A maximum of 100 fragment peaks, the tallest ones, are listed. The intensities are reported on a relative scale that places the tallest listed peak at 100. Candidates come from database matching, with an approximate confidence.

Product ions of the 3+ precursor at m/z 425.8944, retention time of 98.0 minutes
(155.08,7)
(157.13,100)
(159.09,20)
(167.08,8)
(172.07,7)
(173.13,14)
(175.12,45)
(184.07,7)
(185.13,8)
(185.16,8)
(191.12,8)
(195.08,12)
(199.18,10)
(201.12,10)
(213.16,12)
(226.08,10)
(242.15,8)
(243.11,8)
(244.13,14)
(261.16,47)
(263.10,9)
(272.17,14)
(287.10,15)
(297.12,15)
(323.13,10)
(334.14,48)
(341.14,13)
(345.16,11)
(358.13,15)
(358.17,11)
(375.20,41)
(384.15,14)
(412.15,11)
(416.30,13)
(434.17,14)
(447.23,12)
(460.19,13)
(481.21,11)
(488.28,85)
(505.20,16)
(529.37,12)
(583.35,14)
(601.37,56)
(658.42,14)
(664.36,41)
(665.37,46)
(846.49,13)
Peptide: FDGNAAVLLNNK, probability 99%
Mods: none
Mass error: -0.4 ppm
Explained intensity: 35%
Cleavages seen: 7 of 11
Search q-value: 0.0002
From protein: Large ribosomal subunit protein uL14 (rplN, Q9HWE5)
Position in protein: 79-90
Protein's organism: Pseudomonas aeruginosa
Measured neutral mass: 1274.661 Da
Residues the ladder does not order: F1-D2, G3-N4, A6-V7, N11-K12
Peaks accounted for:
261.16	y2
375.20	y3
488.28	y4
601.37	y5
263.10	b2
434.17	b4
505.20	b5
244.13	y2-NH3
358.17	y3-NH3
243.11	internal GNA
287.10	internal DGN
358.13	internal DGNA

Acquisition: This sample is of Pseudomonas aeruginosa PAO1 origin. Recorded for this sample: material: cells; medium: M9 minimal medium; time: 16 h (mid-log phase). Protease for the digest: trypsin. Mass spectrometer: Q Exactive.